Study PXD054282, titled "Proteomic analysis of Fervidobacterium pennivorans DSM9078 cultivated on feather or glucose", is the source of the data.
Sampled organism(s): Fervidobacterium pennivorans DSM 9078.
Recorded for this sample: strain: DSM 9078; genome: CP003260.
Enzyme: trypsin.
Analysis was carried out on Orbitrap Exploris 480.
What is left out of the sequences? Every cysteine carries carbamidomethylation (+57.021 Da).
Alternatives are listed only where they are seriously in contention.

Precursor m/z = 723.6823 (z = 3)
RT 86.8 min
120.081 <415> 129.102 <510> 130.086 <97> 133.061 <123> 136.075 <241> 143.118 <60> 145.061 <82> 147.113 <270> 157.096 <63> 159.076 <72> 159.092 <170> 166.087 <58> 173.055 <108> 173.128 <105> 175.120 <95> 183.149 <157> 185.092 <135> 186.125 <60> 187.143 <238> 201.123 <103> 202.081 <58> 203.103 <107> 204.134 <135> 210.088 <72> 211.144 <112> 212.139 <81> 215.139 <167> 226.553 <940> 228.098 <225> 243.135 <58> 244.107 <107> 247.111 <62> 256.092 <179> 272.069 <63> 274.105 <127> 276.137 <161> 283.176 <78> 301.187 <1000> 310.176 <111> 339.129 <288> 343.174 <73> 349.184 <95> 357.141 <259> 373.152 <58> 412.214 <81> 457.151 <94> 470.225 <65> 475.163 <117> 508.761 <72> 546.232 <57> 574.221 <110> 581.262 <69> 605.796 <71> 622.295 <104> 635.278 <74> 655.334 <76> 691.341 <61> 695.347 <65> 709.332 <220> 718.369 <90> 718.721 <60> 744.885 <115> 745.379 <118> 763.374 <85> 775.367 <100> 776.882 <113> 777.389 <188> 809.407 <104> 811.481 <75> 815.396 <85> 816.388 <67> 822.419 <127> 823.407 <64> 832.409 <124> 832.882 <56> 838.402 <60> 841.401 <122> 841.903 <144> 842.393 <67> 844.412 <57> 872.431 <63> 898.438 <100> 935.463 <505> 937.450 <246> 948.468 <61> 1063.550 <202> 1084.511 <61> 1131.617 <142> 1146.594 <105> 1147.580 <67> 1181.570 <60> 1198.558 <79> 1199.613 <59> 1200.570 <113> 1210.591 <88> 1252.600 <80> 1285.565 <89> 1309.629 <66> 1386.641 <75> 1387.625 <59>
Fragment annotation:
147.113: y1
204.134: y2
301.187: y3
691.341: y6
838.402: y7
935.463: y8
1063.550: y9
1210.591: y10
605.796: y10^2
655.334: y11^2
776.882: y13^2
841.401: y14^2
948.468: y16^2
173.055: b2
274.105: b3
129.102: y1-18
130.086: y1-17
186.125: y2-18
283.176: y3-18
412.214: y4-18
1146.594: y10-64
744.885: y13-64^2
809.407: y14-64^2
832.409: y14-18^2
832.882: y14-17^2
256.092: b3-18
357.141: b4-18
470.225: b5-18
145.061: a2
343.174: int(GWV)
373.152: int(EGW)
635.278: int(PFNFE)
120.081: F immonium
159.092: W immonium
777.389: y13^2 M+1
841.903: y14^2 M+1
Putative IDs:
#1 DGTTLEGWVM(ox)KPFNFEPGK [99%]
PTMs: oxidation on M10 | Chemical formula: C99H145N23O30S | Share of listed intensity explained: 45% | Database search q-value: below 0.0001 | Protein match: Dipeptidyl aminopeptidase/acylaminoacyl peptidase (Ferpe_1527, H9UDK2) | Position in protein: 418-436 | Protein's organism: Fervidobacterium pennivorans | Precursor neutral mass: 2168.025 Da | Stretches of unproven order: D1-G2, T4-L5, G7-W8, N14-E16